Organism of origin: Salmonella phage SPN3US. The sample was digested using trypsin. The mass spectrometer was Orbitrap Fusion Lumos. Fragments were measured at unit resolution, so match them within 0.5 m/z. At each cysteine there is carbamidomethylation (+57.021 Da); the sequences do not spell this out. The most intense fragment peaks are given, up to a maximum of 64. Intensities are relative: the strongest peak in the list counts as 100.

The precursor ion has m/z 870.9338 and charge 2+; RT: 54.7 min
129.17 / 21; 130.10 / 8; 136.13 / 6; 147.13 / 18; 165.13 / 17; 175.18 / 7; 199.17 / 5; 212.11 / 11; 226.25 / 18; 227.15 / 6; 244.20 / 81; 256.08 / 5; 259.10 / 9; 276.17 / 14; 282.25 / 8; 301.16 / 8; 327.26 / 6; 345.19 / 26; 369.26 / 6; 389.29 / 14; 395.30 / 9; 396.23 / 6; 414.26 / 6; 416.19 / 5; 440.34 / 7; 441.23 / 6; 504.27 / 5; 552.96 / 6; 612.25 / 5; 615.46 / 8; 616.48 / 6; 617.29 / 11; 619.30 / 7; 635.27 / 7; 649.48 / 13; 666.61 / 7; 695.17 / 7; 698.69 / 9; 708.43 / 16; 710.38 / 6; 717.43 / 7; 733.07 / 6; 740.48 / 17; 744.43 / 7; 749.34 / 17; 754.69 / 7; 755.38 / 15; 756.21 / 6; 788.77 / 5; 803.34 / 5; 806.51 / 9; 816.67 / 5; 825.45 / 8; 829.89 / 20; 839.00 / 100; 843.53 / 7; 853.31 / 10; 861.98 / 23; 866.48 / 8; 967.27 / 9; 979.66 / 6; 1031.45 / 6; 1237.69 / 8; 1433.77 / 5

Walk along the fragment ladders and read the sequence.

The precursor is at m/z 870.9338, its charge is 2+, and its neutral mass is 1739.853 Da.

y ladder as read from the C-terminus, with water plus a proton (19.018) as the base:
y1 147.13: +128.11 = K/Q
y2 244.20: +97.07 = P
y3 345.19: +100.99 = T
y 710.38: +365.19 = a gap, left open
y 866.48: +156.10 = R
y 979.66: +113.18 = L/I
y 1237.69: +258.03 = perhaps E + E
The last y ion falls 503.17 short of MH+, which corresponds to a gap, left open

b series, read from the N-terminus, beginning at a proton (1.007):
b2 276.17: +275.16 = a gap (could be C(+57.02) + D, or F + K/Q, or K/Q + M(+15.99), in either order)
b3 389.29: +113.12 = L/I
b4 504.27: +114.98 = D
b 1031.45: +527.18 = a gap, left open

Putting the steps together: <275.16>LD<258.03>LR<365.19>TP(K/Q). This is not a full sequence. L is written for L/I.

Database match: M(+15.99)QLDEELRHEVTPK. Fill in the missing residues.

- M(+15.99)Q: calculated 275.094, observed 275.16
- EE: calculated 258.085, observed 258.03
- HEV: calculated 365.170, observed 365.19
Total: 1739.851 Da calculated, 1739.853 Da from the precursor.

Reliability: 99%
Fragment annotation: 147.13: y1+; 244.20: y2+; 345.19: y3+; 710.38: y6+; 866.48: y7+; 979.66: y8+; 1237.69: y10+; 619.30: y10++; 276.17: b2+; 389.29: b3+; 504.27: b4+; 1031.45: b8+; 649.48: b10++; 749.34: b12++; 129.17: y1-H2O+; 226.25: y2-H2O+; 327.26: y3-H2O+; 259.10: b2-NH3+; 744.43: b6-H2O+; 861.98: prec-H2O++